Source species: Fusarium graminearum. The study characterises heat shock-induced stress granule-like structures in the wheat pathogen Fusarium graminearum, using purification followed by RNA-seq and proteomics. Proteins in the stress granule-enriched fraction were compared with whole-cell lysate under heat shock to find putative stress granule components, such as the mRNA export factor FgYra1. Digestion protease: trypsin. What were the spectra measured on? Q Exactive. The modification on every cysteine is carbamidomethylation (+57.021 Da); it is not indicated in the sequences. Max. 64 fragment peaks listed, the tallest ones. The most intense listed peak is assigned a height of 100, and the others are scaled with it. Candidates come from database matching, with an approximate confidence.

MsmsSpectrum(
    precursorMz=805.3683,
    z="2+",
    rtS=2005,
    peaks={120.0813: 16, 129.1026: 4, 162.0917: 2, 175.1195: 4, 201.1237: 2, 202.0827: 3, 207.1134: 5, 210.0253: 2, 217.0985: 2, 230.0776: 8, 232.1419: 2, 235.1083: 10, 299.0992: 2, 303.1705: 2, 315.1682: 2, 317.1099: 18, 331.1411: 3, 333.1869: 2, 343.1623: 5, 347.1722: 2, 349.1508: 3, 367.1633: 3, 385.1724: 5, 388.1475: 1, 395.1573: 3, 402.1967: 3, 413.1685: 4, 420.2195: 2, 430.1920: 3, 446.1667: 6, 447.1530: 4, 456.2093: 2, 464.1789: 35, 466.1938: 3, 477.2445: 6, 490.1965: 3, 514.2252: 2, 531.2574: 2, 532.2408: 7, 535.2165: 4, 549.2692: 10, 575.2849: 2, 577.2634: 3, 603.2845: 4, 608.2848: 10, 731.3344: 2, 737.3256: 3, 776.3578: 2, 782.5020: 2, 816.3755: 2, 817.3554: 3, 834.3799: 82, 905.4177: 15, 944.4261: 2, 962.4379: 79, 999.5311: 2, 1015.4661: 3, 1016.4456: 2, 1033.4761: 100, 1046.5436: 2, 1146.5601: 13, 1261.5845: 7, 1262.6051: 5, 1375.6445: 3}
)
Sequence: FSNDIAGAPEMGSTGR
Match probability: 0.99
PTMs: none
Calculated monoisotopic mass: 1608.7202 Da
Backbone bonds with an ion: 14 of 15
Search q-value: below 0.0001
Organism: Gibberella zeae
Order not fixed by the main ion series: F1-S2
Ions assigned:
ion	m/z
immonium F	120.0813
y1	175.1195
internal SN	202.0827
a2	207.1134
b2-H2O	217.0985
internal ND	230.0776
y2	232.1419
b2	235.1083
internal SND-H2O	299.0992
internal SND	317.1099
b3-H2O	331.1411
y3	333.1869
internal NDI	343.1623
b3	349.1508
y4	420.2195
internal SNDI	430.1920
b4-H2O	446.1667
b4-NH3	447.1530
b4	464.1789
y5	477.2445
a5	549.2692
b5	577.2634
y6	608.2848
y7	737.3256
b8	776.3578
y8-H2O	816.3755
y8-NH3	817.3554
y8	834.3799
y9	905.4177
y10-H2O	944.4261
y10	962.4379
y11-H2O	1015.4661
y11-NH3	1016.4456
y11	1033.4761
y12	1146.5601
y13	1261.5845
y14	1375.6445